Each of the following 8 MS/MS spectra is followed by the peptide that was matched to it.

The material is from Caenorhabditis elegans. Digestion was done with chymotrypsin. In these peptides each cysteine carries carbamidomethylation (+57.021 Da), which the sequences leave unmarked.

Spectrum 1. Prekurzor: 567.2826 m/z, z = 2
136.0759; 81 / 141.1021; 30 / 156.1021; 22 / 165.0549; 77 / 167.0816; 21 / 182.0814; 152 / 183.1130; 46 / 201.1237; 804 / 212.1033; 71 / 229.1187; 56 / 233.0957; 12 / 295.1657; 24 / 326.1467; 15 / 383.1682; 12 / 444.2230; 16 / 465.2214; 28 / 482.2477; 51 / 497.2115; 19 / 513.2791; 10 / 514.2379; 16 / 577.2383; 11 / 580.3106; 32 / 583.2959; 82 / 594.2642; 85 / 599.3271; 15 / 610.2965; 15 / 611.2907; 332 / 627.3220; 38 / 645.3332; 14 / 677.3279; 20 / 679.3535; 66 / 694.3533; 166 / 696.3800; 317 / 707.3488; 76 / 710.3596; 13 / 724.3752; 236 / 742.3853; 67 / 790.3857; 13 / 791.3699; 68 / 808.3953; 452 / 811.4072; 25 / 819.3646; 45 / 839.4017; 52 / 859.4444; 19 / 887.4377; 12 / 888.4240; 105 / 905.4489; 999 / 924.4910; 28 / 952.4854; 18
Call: DLPNNRELY (prob. 0.99)
Mods: none
Molecular formula: C49H76N14O17
Precursor mass error: -0.6 ppm
Intensity explained: 78%
Bond coverage: 7 of 8
Stretches of unproven order: D1-L2
Peaks accounted for:
136.0759,immonium Y
182.0814,y1
201.1237,a2
212.1033,internal PN
229.1187,b2
295.1657,y2
326.1467,internal PNN
444.2230,y7-H2O(2+)
482.2477,internal PNNR
513.2791,internal NREL
514.2379,internal NNRE
580.3106,y4
611.2907,internal PNNRE
677.3279,y5-NH3
694.3533,y5
710.3596,b6
724.3752,internal PNNREL
790.3857,y6-H2O
791.3699,y6-NH3
808.3953,y6
811.4072,a7
839.4017,b7
887.4377,y7-H2O
888.4240,y7-NH3
905.4489,y7
924.4910,a8
952.4854,b8

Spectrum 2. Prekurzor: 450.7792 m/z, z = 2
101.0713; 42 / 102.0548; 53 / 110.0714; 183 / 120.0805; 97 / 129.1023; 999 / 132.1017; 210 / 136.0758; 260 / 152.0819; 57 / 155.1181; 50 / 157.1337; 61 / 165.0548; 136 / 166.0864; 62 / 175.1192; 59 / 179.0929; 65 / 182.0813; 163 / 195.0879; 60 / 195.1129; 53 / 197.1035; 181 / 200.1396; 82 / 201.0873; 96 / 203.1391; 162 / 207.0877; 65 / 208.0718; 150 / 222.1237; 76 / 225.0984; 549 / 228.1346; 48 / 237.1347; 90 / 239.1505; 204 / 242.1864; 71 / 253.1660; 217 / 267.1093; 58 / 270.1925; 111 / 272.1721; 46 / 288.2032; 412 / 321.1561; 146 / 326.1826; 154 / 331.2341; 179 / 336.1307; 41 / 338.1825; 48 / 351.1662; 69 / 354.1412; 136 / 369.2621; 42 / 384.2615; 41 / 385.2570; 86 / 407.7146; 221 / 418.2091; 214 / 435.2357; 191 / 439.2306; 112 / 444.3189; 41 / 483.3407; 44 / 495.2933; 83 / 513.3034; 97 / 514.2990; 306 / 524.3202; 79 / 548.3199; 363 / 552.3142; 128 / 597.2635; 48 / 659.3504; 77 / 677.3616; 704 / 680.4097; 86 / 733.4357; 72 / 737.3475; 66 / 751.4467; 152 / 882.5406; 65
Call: QKEAIKAL (prob. 0.90)
Mods: none
Molecular formula: C40H73N11O12
Precursor mass error: -0.2 ppm
Intensity explained: 15%
Bond coverage: 4 of 7
Stretches of unproven order: Q1-A4
Peaks accounted for:
101.0713,a1
102.0548,immonium E
132.1017,y1
203.1391,y2
239.1505,b2-H2O
331.2341,y3
439.2306,b4-H2O
444.3189,y4
552.3142,b5-H2O
680.4097,b6-H2O
751.4467,b7-H2O

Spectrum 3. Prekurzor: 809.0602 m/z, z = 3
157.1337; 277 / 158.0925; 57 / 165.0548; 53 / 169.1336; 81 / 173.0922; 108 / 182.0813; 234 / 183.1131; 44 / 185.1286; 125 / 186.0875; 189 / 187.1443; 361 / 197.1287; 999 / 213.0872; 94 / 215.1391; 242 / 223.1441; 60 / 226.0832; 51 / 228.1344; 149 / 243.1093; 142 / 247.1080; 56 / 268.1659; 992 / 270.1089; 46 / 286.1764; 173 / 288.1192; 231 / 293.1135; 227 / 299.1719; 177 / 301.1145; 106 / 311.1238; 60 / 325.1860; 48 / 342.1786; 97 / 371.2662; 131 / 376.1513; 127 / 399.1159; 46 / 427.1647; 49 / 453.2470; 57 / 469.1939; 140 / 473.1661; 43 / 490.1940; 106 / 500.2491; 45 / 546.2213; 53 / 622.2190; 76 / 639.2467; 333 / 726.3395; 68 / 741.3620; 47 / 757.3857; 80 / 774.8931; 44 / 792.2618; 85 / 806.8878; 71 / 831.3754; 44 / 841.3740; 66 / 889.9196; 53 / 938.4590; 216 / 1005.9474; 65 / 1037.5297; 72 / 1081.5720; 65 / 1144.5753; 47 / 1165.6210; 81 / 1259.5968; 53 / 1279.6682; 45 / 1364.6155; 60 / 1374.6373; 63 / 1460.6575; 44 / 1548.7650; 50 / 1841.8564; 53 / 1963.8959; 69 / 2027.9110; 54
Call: LTAINADNGEM(+15.99)NKVKNQVTGEY (prob. 0.99)
Mods: oxidation on M11
Molecular formula: C101H165N29O38S
Precursor mass error: -0.1 ppm
Intensity explained: 68%
Bond coverage: 10 of 21
Stretches of unproven order: L1-T2, I4-N8, G9-M11, K15-V18, T19-G20
Peaks accounted for:
157.1337,internal AI-CO
158.0925,internal NA-CO
173.0922,internal TA
182.0813,y1
185.1286,internal AI
186.0875,internal NA
187.1443,a2
197.1287,b2-H2O
215.1391,b2
228.1344,internal IN
243.1093,internal NQ
268.1659,b3-H2O
270.1089,internal TGE-H2O
286.1764,b3
288.1192,internal TGE
293.1135,y2-H2O
299.1719,internal AIN
301.1145,internal NAD
311.1238,y2
342.1786,internal NQV
469.1939,y4
806.8878,y14(2+)
938.4590,y8
1037.5297,y9
1165.6210,y10
1279.6682,y11
1548.7650,y14-CH4SO

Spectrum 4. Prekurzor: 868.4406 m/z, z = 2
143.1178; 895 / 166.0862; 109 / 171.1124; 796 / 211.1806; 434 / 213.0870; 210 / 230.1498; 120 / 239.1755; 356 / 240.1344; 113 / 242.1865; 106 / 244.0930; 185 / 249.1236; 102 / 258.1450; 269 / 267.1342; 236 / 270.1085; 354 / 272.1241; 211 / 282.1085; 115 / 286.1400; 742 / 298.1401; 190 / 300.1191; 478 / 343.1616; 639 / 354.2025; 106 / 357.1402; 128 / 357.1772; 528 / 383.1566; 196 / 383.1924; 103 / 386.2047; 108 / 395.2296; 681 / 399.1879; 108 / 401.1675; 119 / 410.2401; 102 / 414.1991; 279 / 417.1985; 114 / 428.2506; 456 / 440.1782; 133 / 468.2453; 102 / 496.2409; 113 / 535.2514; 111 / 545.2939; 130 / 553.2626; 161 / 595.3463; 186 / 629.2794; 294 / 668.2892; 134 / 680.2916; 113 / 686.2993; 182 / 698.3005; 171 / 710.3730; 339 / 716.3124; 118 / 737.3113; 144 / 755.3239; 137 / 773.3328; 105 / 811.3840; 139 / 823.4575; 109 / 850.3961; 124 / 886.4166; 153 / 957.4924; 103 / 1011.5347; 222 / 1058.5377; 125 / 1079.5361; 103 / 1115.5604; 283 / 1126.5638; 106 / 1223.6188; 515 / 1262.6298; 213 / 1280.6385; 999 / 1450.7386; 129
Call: AVDGLGPDSTIDSIKTF (prob. 0.99)
Mods: none
Molecular formula: C76H122N18O28
Precursor mass error: -0.5 ppm
Intensity explained: 61%
Bond coverage: 13 of 16
Stretches of unproven order: A1-V2, S9-T10, S13-I14
Peaks accounted for:
143.1178,a2
166.0862,y1
171.1124,b2
213.0870,internal PD
230.1498,internal KT
242.1865,internal IK
249.1236,y2-H2O
258.1450,a3
267.1342,y2
270.1085,internal GPD
272.1241,internal VDG
282.1085,internal PDS-H2O
286.1400,b3
300.1191,internal PDS
343.1616,b4
357.1402,internal GPDS
383.1924,internal LGPD
395.2296,y3
401.1675,internal PDST
417.1985,internal DSTI
595.3463,y5
629.2794,internal PDSTID
710.3730,y6
823.4575,y7
1011.5347,y9
1126.5638,y10
1223.6188,y11
1262.6298,y12-H2O
1280.6385,y12
1450.7386,y14

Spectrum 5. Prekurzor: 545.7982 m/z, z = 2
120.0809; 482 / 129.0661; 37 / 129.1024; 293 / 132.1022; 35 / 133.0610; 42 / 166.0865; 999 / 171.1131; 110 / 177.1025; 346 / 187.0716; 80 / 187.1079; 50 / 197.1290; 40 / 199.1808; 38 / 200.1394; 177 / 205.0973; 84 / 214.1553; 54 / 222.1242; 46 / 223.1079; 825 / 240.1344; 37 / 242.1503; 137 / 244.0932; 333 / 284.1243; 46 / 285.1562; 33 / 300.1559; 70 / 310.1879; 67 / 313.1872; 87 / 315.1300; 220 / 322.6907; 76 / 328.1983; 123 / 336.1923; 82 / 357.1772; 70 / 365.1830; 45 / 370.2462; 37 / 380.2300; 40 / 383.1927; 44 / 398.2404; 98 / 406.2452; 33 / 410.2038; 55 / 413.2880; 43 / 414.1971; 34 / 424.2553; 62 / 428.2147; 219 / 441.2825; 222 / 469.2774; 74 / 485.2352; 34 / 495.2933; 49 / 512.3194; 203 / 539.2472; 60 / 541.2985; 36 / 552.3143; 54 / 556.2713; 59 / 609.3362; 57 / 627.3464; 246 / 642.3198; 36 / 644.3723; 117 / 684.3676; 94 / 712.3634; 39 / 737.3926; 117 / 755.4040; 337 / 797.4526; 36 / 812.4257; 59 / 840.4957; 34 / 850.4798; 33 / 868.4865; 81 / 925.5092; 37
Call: AKQLADQLGF (prob. 0.99)
Mods: none
Molecular formula: C49H79N13O15
Precursor mass error: -0.0 ppm
Intensity explained: 73%
Bond coverage: 8 of 9
Stretches of unproven order: A1-K2
Peaks accounted for:
120.0809,immonium F
166.0865,y1
171.1131,internal LG
187.0716,internal AD
200.1394,b2
205.0973,y2-H2O
214.1553,internal QL-CO
223.1079,y2
242.1503,internal QL
244.0932,internal DQ
300.1559,internal LAD
310.1879,b3-H2O
313.1872,internal QLA
315.1300,internal ADQ
328.1983,b3
336.1923,y3
357.1772,internal DQL
370.2462,internal KQL
413.2880,a4
414.1971,internal DQLG
424.2553,b4-NH3
428.2147,internal QLAD
441.2825,b4
495.2933,b5-NH3
512.3194,b5
609.3362,b6-H2O
627.3464,b6
737.3926,b7-H2O
755.4040,b7
840.4957,a8
850.4798,b8-H2O
868.4865,b8
925.5092,b9

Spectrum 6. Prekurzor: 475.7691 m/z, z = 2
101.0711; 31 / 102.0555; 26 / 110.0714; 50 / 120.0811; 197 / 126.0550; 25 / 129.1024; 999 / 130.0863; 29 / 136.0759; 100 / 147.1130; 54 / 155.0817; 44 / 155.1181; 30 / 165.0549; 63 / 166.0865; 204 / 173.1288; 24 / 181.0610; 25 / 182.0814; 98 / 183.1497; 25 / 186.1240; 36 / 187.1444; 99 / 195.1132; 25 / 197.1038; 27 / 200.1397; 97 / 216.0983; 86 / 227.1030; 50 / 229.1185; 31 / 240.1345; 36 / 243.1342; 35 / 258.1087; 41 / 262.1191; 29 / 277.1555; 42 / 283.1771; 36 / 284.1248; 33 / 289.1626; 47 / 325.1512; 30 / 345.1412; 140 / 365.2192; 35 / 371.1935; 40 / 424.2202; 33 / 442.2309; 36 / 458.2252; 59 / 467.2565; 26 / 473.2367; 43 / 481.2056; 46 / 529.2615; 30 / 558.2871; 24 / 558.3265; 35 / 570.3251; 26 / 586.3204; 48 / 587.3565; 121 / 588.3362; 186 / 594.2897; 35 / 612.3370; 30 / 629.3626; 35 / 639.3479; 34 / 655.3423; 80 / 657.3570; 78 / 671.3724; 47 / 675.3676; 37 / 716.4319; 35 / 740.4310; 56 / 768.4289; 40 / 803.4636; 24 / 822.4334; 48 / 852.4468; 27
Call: KSQELAKF (prob. 0.98)
Mods: none
Molecular formula: C43H71N11O13
Precursor mass error: +0.4 ppm
Intensity explained: 21%
Bond coverage: 5 of 7
Stretches of unproven order: S2-E4
Peaks accounted for:
101.0711,immonium Q
102.0555,immonium E
120.0811,immonium F
166.0865,y1
277.1555,y2-NH3
365.2192,y3
467.2565,prec-NH3(2+)
473.2367,b4
558.3265,a5
586.3204,b5
629.3626,a6
639.3479,b6-H2O
657.3570,b6
768.4289,b7-NH3
822.4334,y7

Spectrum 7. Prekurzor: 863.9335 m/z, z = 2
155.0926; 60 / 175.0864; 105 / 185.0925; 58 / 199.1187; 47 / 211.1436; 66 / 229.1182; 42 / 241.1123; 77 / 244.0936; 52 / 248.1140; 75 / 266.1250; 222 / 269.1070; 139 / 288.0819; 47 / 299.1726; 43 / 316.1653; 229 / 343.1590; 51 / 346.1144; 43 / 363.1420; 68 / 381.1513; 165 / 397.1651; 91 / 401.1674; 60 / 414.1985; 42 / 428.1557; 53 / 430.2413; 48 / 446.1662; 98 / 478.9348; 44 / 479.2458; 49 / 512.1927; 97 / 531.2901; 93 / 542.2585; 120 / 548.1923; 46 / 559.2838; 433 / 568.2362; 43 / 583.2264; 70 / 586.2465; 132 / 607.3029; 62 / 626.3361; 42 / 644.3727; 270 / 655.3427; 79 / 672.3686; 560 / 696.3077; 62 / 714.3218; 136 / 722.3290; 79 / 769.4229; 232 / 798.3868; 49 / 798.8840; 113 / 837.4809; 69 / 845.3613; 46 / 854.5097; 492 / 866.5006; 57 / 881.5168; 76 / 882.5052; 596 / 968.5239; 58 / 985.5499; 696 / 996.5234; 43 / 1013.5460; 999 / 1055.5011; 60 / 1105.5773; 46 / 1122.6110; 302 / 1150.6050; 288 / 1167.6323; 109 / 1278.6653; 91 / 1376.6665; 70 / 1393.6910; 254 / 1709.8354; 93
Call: RSVSELPIMHQDW(+15.99)L (prob. 0.99)
Mods: oxidation on W13
Molecular formula: C76H119N21O23S
Precursor mass error: +0.9 ppm
Intensity explained: 81%
Bond coverage: 10 of 13
Stretches of unproven order: R1-S4
Peaks accounted for:
211.1436,internal LP
241.1123,internal MH-CO
244.0936,internal QD
266.1250,internal HQ
269.1070,internal MH
316.1653,y2-H2O
381.1513,internal HQD
397.1651,internal MHQ
430.2413,b4
446.1662,internal QDW(+15.99)
479.2458,internal PIMH
512.1927,internal MHQD
531.2901,a5
542.2585,b5-NH3
559.2838,b5
583.2264,internal HQDW(+15.99)
607.3029,internal PIMHQ
644.3727,a6
655.3427,b6-NH3
672.3686,b6
696.3077,y5-H2O
714.3218,y5
722.3290,internal PIMHQD
769.4229,b7
798.3868,b13(2+)
845.3613,y6
854.5097,a8
882.5052,b8
985.5499,a9
996.5234,b9-NH3
1013.5460,b9
1055.5011,y8
1122.6110,a10
1150.6050,b10
1278.6653,b11
1376.6665,b12-NH3
1393.6910,b12

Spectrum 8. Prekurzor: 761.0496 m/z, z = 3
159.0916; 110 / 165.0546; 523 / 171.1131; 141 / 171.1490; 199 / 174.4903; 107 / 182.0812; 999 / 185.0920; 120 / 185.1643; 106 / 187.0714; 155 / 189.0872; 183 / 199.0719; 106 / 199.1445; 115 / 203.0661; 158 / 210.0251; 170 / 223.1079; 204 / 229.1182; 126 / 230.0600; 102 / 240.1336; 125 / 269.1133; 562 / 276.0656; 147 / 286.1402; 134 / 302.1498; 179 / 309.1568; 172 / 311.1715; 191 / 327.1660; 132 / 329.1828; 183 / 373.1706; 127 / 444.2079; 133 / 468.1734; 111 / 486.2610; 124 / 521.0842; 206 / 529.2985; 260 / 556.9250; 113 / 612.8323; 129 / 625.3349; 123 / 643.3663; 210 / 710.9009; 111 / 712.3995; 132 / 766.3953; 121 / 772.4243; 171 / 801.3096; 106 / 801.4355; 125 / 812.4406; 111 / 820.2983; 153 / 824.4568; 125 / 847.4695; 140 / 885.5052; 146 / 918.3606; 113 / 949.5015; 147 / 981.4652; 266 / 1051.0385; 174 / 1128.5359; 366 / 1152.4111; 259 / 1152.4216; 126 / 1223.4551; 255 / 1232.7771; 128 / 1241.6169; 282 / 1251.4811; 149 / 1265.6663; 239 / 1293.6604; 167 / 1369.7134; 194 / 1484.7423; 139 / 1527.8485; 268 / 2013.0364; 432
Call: AKESIDKIFPRIEPSEGDSY (prob. 0.90)
Mods: none
Molecular formula: C101H157N25O35
Precursor mass error: -0.2 ppm
Intensity explained: 31%
Bond coverage: 9 of 19
Stretches of unproven order: A1-E3, S4-I5, D6-K7, F9-R11, I12-E13, P14-G17
Peaks accounted for:
182.0812,y1
269.1133,y2
311.1715,b3-H2O
329.1828,b3
529.2985,b5
643.3663,b11(2+)
772.4243,b7
847.4695,b15-H2O(2+)
885.5052,b8
949.5015,b17(2+)
1527.8485,b13
2013.0364,b18